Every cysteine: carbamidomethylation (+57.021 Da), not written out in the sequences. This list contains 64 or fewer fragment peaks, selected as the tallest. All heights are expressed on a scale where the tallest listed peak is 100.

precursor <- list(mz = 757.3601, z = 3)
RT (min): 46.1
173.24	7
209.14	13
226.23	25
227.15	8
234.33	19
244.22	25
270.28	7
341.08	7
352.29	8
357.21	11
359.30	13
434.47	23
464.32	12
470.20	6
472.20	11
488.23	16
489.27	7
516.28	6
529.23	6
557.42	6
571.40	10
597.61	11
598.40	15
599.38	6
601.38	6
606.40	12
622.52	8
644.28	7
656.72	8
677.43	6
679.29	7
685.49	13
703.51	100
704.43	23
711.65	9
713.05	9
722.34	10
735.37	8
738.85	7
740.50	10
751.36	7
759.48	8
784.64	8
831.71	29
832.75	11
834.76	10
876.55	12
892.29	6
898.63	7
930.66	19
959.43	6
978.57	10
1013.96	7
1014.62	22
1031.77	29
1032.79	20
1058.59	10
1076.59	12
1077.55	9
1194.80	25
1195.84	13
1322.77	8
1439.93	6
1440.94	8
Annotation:
234.33,y2
434.47,y4
606.40,y6
703.51,y7
352.29,y7^2
831.71,y8
930.66,y9
1031.77,y10
1194.80,y11
834.76,y16^2
892.29,y17^2
244.22,b2
359.30,b3
488.23,b4
876.55,b8
1076.59,b10
1439.93,b13
685.49,y7-H2O
226.23,b2-H2O
959.43,b9-H2O
1058.59,b10-H2O
711.65,b13-H2O^2
489.27,b4 isotope
832.75,y8 isotope
1032.79,y10 isotope
1077.55,b10 isotope
1195.84,y11 isotope
Peptide matches:
#1 DKDEDTGDTVYTVKPGDSLSK (very high, 99%)
Elemental formula: C95H152N24O40 | Backbone bonds with an ion: 13 of 20 | Protein: Uncharacterized protein DR_0888 (DR_0888, Q9RVY3) | Precursor neutral mass: 2269.058 Da

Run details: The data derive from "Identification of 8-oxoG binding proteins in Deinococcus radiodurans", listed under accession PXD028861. Biological source: Deinococcus radiodurans R1 = ATCC 13939 = DSM 20539. Lysates were pulled down with biotinylated 8-oxoG or unmodified 24-mer RNA on streptavidin beads and eluted with high salt. The eluate was run briefly into SDS-PAGE and digested with trypsin in-gel. LC-MS/MS on Orbitrap, with Sequest HT spectral counting. Conditions of this sample: strain: R1 (ATCC 13939); material: whole-cell lysate; genotype: wild type; treatment: 8-oxoG-modified RNA bait; medium: TGY; time: harvested at OD600 0.8; extract: RNA affinity pull-down eluate. The digesting enzyme was trypsin. The fragments were produced by HCD. Expect fragment mass errors of up to 0.5 m/z.